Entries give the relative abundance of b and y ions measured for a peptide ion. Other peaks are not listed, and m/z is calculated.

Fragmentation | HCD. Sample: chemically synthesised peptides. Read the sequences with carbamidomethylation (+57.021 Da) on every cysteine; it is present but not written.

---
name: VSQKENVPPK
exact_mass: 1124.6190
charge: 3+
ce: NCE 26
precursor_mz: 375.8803
peak_list:
- mz: 147.113
  rel_int: 120
  ann: "y1"
- mz: 171.113
  rel_int: 70
  ann: "y3^2"
- mz: 187.108
  rel_int: 100
  ann: "b2"
- mz: 244.166
  rel_int: 350
  ann: "y2"
- mz: 341.218
  rel_int: 939
  ann: "y3"
- mz: 406.237
  rel_int: 110
  ann: "y7^2"
- mz: 470.267
  rel_int: 90
  ann: "y8^2"
- mz: 513.783
  rel_int: 999
  ann: "y9^2"
- mz: 683.372
  rel_int: 150
  ann: "y6"
- mz: 686.347
  rel_int: 280
  ann: "b6"
- mz: 811.467
  rel_int: 280
  ann: "y7"

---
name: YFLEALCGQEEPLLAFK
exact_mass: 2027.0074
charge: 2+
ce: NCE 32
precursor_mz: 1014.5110
peak_list:
- mz: 147.113
  rel_int: 190
  ann: "y1"
- mz: 294.181
  rel_int: 380
  ann: "y2"
- mz: 311.139
  rel_int: 999
  ann: "b2"
- mz: 365.218
  rel_int: 470
  ann: "y3"
- mz: 424.223
  rel_int: 260
  ann: "b3"
- mz: 478.302
  rel_int: 250
  ann: "y4"
- mz: 553.266
  rel_int: 140
  ann: "b4"
- mz: 591.386
  rel_int: 30
  ann: "y5"
- mz: 624.303
  rel_int: 230
  ann: "b5"
- mz: 646.321
  rel_int: 30
  ann: "y11^2"
- mz: 688.439
  rel_int: 829
  ann: "y6"
- mz: 737.387
  rel_int: 100
  ann: "b6"
- mz: 738.382
  rel_int: 30
  ann: "y13^2"
- mz: 817.482
  rel_int: 170
  ann: "y7"
- mz: 897.417
  rel_int: 20
  ann: "b7"
- mz: 946.524
  rel_int: 190
  ann: "y8"
- mz: 1074.583
  rel_int: 60
  ann: "y9"
- mz: 1082.498
  rel_int: 20
  ann: "b9"
- mz: 1131.604
  rel_int: 490
  ann: "y10"
- mz: 1211.540
  rel_int: 20
  ann: "b10"
- mz: 1291.635
  rel_int: 549
  ann: "y11"
- mz: 1340.583
  rel_int: 30
  ann: "b11"
- mz: 1404.719
  rel_int: 270
  ann: "y12"
- mz: 1475.756
  rel_int: 220
  ann: "y13"
- mz: 1604.799
  rel_int: 100
  ann: "y14"
- mz: 1717.883
  rel_int: 40
  ann: "y15"

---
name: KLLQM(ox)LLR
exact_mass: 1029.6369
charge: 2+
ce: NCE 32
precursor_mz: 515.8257
peak_list:
- mz: 175.119
  rel_int: 231
  ann: "y1"
- mz: 242.186
  rel_int: 158
  ann: "b2"
- mz: 288.203
  rel_int: 61
  ann: "y2"
- mz: 315.686
  rel_int: 12
  ann: "b5^2"
- mz: 338.694
  rel_int: 24
  ann: "y5^2"
- mz: 355.270
  rel_int: 110
  ann: "b3"
- mz: 395.236
  rel_int: 61
  ann: "y6^2"
- mz: 401.287
  rel_int: 85
  ann: "y3"
- mz: 451.778
  rel_int: 12
  ann: "y7^2"
- mz: 483.329
  rel_int: 24
  ann: "b4"
- mz: 548.323
  rel_int: 171
  ann: "y4"
- mz: 630.364
  rel_int: 12
  ann: "b5"
- mz: 676.381
  rel_int: 402
  ann: "y5"
- mz: 743.448
  rel_int: 37
  ann: "b6"
- mz: 789.465
  rel_int: 999
  ann: "y6"
- mz: 856.532
  rel_int: 37
  ann: "b7"
- mz: 902.549
  rel_int: 560
  ann: "y7"

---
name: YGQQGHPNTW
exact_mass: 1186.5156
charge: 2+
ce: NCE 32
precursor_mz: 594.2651
peak_list:
- mz: 205.097
  rel_int: 599
  ann: "y1"
- mz: 221.092
  rel_int: 440
  ann: "b2"
- mz: 306.145
  rel_int: 500
  ann: "y2"
- mz: 349.151
  rel_int: 420
  ann: "b3"
- mz: 420.188
  rel_int: 80
  ann: "y3"
- mz: 441.696
  rel_int: 70
  ann: "b8^2"
- mz: 477.209
  rel_int: 60
  ann: "b4"
- mz: 484.223
  rel_int: 60
  ann: "y8^2"
- mz: 492.220
  rel_int: 30
  ann: "b9^2"
- mz: 512.733
  rel_int: 40
  ann: "y9^2"
- mz: 517.241
  rel_int: 999
  ann: "y4"
- mz: 534.231
  rel_int: 100
  ann: "b5"
- mz: 671.290
  rel_int: 619
  ann: "b6"
- mz: 711.321
  rel_int: 440
  ann: "y6"
- mz: 768.342
  rel_int: 60
  ann: "b7"
- mz: 839.379
  rel_int: 280
  ann: "y7"
- mz: 882.385
  rel_int: 250
  ann: "b8"
- mz: 967.438
  rel_int: 110
  ann: "y8"
- mz: 983.433
  rel_int: 140
  ann: "b9"
- mz: 1024.459
  rel_int: 829
  ann: "y9"

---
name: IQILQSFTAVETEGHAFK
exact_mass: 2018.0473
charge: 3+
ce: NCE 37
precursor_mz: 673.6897
peak_list:
- mz: 147.113
  rel_int: 60
  ann: "y1"
- mz: 242.150
  rel_int: 999
  ann: "b2"
- mz: 294.181
  rel_int: 80
  ann: "y2"
- mz: 355.234
  rel_int: 270
  ann: "b3"
- mz: 365.218
  rel_int: 110
  ann: "y3"
- mz: 468.318
  rel_int: 40
  ann: "b4"
- mz: 502.277
  rel_int: 110
  ann: "y4"
- mz: 509.254
  rel_int: 10
  ann: "y9^2"
- mz: 559.299
  rel_int: 220
  ann: "y5"
- mz: 595.296
  rel_int: 20
  ann: "y11^2"
- mz: 596.377
  rel_int: 30
  ann: "b5"
- mz: 683.409
  rel_int: 30
  ann: "b6"
- mz: 688.341
  rel_int: 100
  ann: "y6"
- mz: 712.346
  rel_int: 10
  ann: "y13^2"
- mz: 789.389
  rel_int: 220
  ann: "y7"
- mz: 918.432
  rel_int: 250
  ann: "y8"
- mz: 1017.500
  rel_int: 180
  ann: "y9"
- mz: 1088.537
  rel_int: 140
  ann: "y10"
- mz: 1189.585
  rel_int: 140
  ann: "y11"
- mz: 1336.653
  rel_int: 60
  ann: "y12"
- mz: 1423.685
  rel_int: 100
  ann: "y13"

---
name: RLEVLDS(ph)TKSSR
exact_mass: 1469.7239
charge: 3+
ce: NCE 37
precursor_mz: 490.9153
peak_list:
- mz: 175.119
  rel_int: 230
  ann: "y1"
- mz: 239.143
  rel_int: 60
  ann: "y4^2"
- mz: 262.151
  rel_int: 120
  ann: "y2"
- mz: 270.192
  rel_int: 90
  ann: "b2"
- mz: 289.666
  rel_int: 40
  ann: "y5^2"
- mz: 349.183
  rel_int: 969
  ann: "y3"
- mz: 399.235
  rel_int: 909
  ann: "b3"
- mz: 477.278
  rel_int: 370
  ann: "y4"
- mz: 498.303
  rel_int: 999
  ann: "b4"
- mz: 578.326
  rel_int: 60
  ann: "y5"
- mz: 611.388
  rel_int: 310
  ann: "b5"
- mz: 726.414
  rel_int: 220
  ann: "b6"

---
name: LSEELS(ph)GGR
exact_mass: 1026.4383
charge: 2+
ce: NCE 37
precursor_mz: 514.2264
peak_list:
- mz: 175.119
  rel_int: 879
  ann: "y1"
- mz: 201.123
  rel_int: 999
  ann: "b2"
- mz: 232.140
  rel_int: 230
  ann: "y2"
- mz: 289.162
  rel_int: 899
  ann: "y3"
- mz: 330.166
  rel_int: 80
  ann: "b3"
- mz: 456.160
  rel_int: 350
  ann: "y4"
- mz: 459.209
  rel_int: 80
  ann: "b4"
- mz: 698.287
  rel_int: 160
  ann: "y6"
- mz: 914.362
  rel_int: 260
  ann: "y8"

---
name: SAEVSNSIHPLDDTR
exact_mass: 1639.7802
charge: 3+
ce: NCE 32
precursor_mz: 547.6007
peak_list:
- mz: 159.076
  rel_int: 569
  ann: "b2"
- mz: 175.119
  rel_int: 40
  ann: "y1"
- mz: 276.167
  rel_int: 919
  ann: "y2"
- mz: 288.119
  rel_int: 350
  ann: "b3"
- mz: 358.682
  rel_int: 50
  ann: "y6^2"
- mz: 387.187
  rel_int: 20
  ann: "b4"
- mz: 391.194
  rel_int: 80
  ann: "y3"
- mz: 427.212
  rel_int: 200
  ann: "y7^2"
- mz: 483.754
  rel_int: 20
  ann: "y8^2"
- mz: 506.221
  rel_int: 40
  ann: "y4"
- mz: 527.270
  rel_int: 100
  ann: "y9^2"
- mz: 584.291
  rel_int: 120
  ann: "y10^2"
- mz: 619.305
  rel_int: 110
  ann: "y5"
- mz: 627.807
  rel_int: 490
  ann: "y11^2"
- mz: 677.341
  rel_int: 250
  ann: "y12^2"
- mz: 716.357
  rel_int: 999
  ann: "y6"
- mz: 741.863
  rel_int: 190
  ann: "y13^2"
- mz: 777.381
  rel_int: 20
  ann: "y14^2"
- mz: 853.416
  rel_int: 470
  ann: "y7"
- mz: 966.500
  rel_int: 60
  ann: "y8"
- mz: 1053.532
  rel_int: 50
  ann: "y9"
- mz: 1167.575
  rel_int: 30
  ann: "y10"
- mz: 1254.607
  rel_int: 30
  ann: "y11"

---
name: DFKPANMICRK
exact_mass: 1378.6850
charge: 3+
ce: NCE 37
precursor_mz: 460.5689
peak_list:
- mz: 147.113
  rel_int: 50
  ann: "y1"
- mz: 232.126
  rel_int: 20
  ann: "y3^2"
- mz: 263.103
  rel_int: 50
  ann: "b2"
- mz: 288.668
  rel_int: 50
  ann: "y4^2"
- mz: 303.214
  rel_int: 90
  ann: "y2"
- mz: 354.188
  rel_int: 40
  ann: "y5^2"
- mz: 391.198
  rel_int: 40
  ann: "b3"
- mz: 402.689
  rel_int: 30
  ann: "b7^2"
- mz: 411.210
  rel_int: 80
  ann: "y6^2"
- mz: 446.728
  rel_int: 110
  ann: "y7^2"
- mz: 463.245
  rel_int: 999
  ann: "y3"
- mz: 488.250
  rel_int: 30
  ann: "b4"
- mz: 495.255
  rel_int: 529
  ann: "y8^2"
- mz: 559.287
  rel_int: 260
  ann: "b5"
- mz: 576.329
  rel_int: 659
  ann: "y4"
- mz: 673.330
  rel_int: 130
  ann: "b6"
- mz: 707.369
  rel_int: 270
  ann: "y5"
- mz: 804.371
  rel_int: 130
  ann: "b7"
- mz: 821.412
  rel_int: 340
  ann: "y6"
- mz: 892.449
  rel_int: 330
  ann: "y7"
- mz: 989.502
  rel_int: 170
  ann: "y8"

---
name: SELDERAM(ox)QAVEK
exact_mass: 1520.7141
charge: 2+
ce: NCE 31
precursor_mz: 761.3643
peak_list:
- mz: 147.113
  rel_int: 642
  ann: "y1"
- mz: 217.082
  rel_int: 571
  ann: "b2"
- mz: 276.155
  rel_int: 999
  ann: "y2"
- mz: 330.166
  rel_int: 71
  ann: "b3"
- mz: 375.224
  rel_int: 357
  ann: "y3"
- mz: 445.193
  rel_int: 71
  ann: "b4"
- mz: 446.261
  rel_int: 214
  ann: "y4"
- mz: 538.737
  rel_int: 428
  ann: "b9^2"
- mz: 539.271
  rel_int: 785
  ann: "y9^2"
- mz: 574.256
  rel_int: 571
  ann: "b10^2"
- mz: 623.790
  rel_int: 71
  ann: "b11^2"
- mz: 653.327
  rel_int: 357
  ann: "y11^2"
- mz: 721.355
  rel_int: 143
  ann: "y6"
- mz: 730.337
  rel_int: 143
  ann: "b6"
- mz: 801.374
  rel_int: 71
  ann: "b7"
- mz: 948.409
  rel_int: 214
  ann: "b8"
- mz: 1076.468
  rel_int: 143
  ann: "b9"
- mz: 1147.505
  rel_int: 428
  ann: "b10"
- mz: 1246.573
  rel_int: 642
  ann: "b11"
- mz: 1375.616
  rel_int: 357
  ann: "b12"

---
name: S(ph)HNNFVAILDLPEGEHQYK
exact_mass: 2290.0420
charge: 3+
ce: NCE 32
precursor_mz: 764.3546
peak_list:
- mz: 147.113
  rel_int: 70
  ann: "y1"
- mz: 305.065
  rel_int: 30
  ann: "b2"
- mz: 310.176
  rel_int: 40
  ann: "y2"
- mz: 425.666
  rel_int: 70
  ann: "b7^2"
- mz: 482.208
  rel_int: 70
  ann: "b8^2"
- mz: 494.230
  rel_int: 539
  ann: "y8^2"
- mz: 550.772
  rel_int: 110
  ann: "y9^2"
- mz: 575.294
  rel_int: 150
  ann: "y4"
- mz: 680.219
  rel_int: 80
  ann: "b5"
- mz: 761.358
  rel_int: 160
  ann: "y6"
- mz: 779.287
  rel_int: 120
  ann: "b6"
- mz: 850.324
  rel_int: 340
  ann: "b7"
- mz: 890.400
  rel_int: 110
  ann: "y7"
- mz: 963.408
  rel_int: 100
  ann: "b8"
- mz: 987.453
  rel_int: 999
  ann: "y8"
- mz: 1076.492
  rel_int: 40
  ann: "b9"
- mz: 1100.537
  rel_int: 130
  ann: "y9"
- mz: 1191.519
  rel_int: 110
  ann: "b10"
- mz: 1215.564
  rel_int: 160
  ann: "y10"
- mz: 1304.604
  rel_int: 50
  ann: "b11"
- mz: 1328.648
  rel_int: 100
  ann: "y11"

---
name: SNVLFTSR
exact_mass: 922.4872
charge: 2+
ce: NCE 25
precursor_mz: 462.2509
peak_list:
- mz: 175.119
  rel_int: 10
  ann: "y1"
- mz: 202.082
  rel_int: 819
  ann: "b2"
- mz: 262.151
  rel_int: 30
  ann: "y2"
- mz: 301.151
  rel_int: 450
  ann: "b3"
- mz: 361.713
  rel_int: 20
  ann: "y6^2"
- mz: 363.199
  rel_int: 190
  ann: "y3"
- mz: 414.235
  rel_int: 60
  ann: "b4"
- mz: 510.267
  rel_int: 959
  ann: "y4"
- mz: 561.303
  rel_int: 10
  ann: "b5"
- mz: 623.351
  rel_int: 999
  ann: "y5"
- mz: 722.420
  rel_int: 430
  ann: "y6"

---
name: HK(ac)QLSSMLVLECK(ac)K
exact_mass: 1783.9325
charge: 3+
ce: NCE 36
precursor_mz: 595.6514
peak_list:
- mz: 147.113
  rel_int: 120
  ann: "y1"
- mz: 218.619
  rel_int: 30
  ann: "b3^2"
- mz: 275.161
  rel_int: 50
  ann: "b4^2"
- mz: 308.172
  rel_int: 340
  ann: "b2"
- mz: 317.218
  rel_int: 430
  ann: "y2"
- mz: 360.191
  rel_int: 50
  ann: "y5^2"
- mz: 436.230
  rel_int: 150
  ann: "b3"
- mz: 477.249
  rel_int: 569
  ann: "y3"
- mz: 549.314
  rel_int: 290
  ann: "b4"
- mz: 606.292
  rel_int: 629
  ann: "y4"
- mz: 636.346
  rel_int: 60
  ann: "b5"
- mz: 719.376
  rel_int: 999
  ann: "y5"
- mz: 723.378
  rel_int: 390
  ann: "b6"
- mz: 818.444
  rel_int: 509
  ann: "y6"
- mz: 854.419
  rel_int: 629
  ann: "b7"
- mz: 931.528
  rel_int: 170
  ann: "y7"
- mz: 967.503
  rel_int: 420
  ann: "b8"
- mz: 1066.571
  rel_int: 100
  ann: "b9"

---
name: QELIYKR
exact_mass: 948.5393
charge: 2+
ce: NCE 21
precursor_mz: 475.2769
peak_list:
- mz: 175.119
  rel_int: 20
  ann: "y1"
- mz: 258.108
  rel_int: 40
  ann: "b2"
- mz: 346.726
  rel_int: 20
  ann: "y5^2"
- mz: 371.193
  rel_int: 20
  ann: "b3"
- mz: 466.277
  rel_int: 999
  ann: "y3"
- mz: 579.361
  rel_int: 30
  ann: "y4"
- mz: 692.445
  rel_int: 70
  ann: "y5"